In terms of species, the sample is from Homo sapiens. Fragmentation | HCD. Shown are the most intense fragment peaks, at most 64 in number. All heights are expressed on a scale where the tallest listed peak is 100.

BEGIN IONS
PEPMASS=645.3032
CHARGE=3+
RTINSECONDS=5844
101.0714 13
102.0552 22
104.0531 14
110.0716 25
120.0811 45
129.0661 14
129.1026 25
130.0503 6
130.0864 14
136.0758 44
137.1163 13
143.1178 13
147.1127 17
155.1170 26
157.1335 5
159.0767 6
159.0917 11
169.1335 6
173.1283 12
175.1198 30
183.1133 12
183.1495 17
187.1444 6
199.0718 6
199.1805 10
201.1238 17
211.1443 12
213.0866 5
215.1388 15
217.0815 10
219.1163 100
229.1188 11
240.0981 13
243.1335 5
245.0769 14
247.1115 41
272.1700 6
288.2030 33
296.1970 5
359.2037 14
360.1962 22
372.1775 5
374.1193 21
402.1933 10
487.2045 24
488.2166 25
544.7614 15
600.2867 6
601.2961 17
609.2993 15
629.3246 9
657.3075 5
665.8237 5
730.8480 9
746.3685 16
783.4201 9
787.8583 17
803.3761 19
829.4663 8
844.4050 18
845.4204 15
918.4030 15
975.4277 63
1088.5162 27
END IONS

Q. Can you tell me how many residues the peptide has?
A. Residues: 17.

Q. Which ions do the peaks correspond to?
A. [(175.1198, "y1 +R"), (272.1700, "y2 +P"), (359.2037, "y3 +S"), (609.2993, "y5 +SY"), (746.3685, "y6 +H"), (803.3761, "y7 +G"), (402.1933, "y7^2"), (918.4030, "y8 +D"), (975.4277, "y9 +G"), (488.2166, "y9^2"), (1088.5162, "y10 +L"), (544.7614, "y10^2"), (601.2961, "y11^2 +L"), (665.8237, "y12^2 +E"), (787.8583, "y14^2 +DE"), (844.4050, "y15^2 +I"), (247.1115, "b2 +M(ox)V"), (360.1962, "b3 +I"), (657.3075, "y12-17^2"), (183.1133, "b2-64"), (296.1970, "b3-64"), (219.1163, "a2"), (201.1238, "int(ID-28)"), (215.1388, "int(EL-28)"), (217.0815, "int(DE-28)"), (229.1188, "int(ID)"), (243.1335, "int(EL)"), (245.0769, "int(DE)"), (372.1775, "int(EEL)"), (374.1193, "int(DEE)"), (487.2045, "int(IDEE)"), (102.0552, "Imm-E"), (104.0531, "Imm-M"), (110.0716, "Imm-H"), (136.0758, "Imm-Y")]

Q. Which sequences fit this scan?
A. M(ox)VIDEELLGDGHSYSPR
Confidence in the match: high, 99%

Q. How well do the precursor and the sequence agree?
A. Expected m/z 645.3035; deviation -0.5 ppm.

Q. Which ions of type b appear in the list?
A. b2 and b3.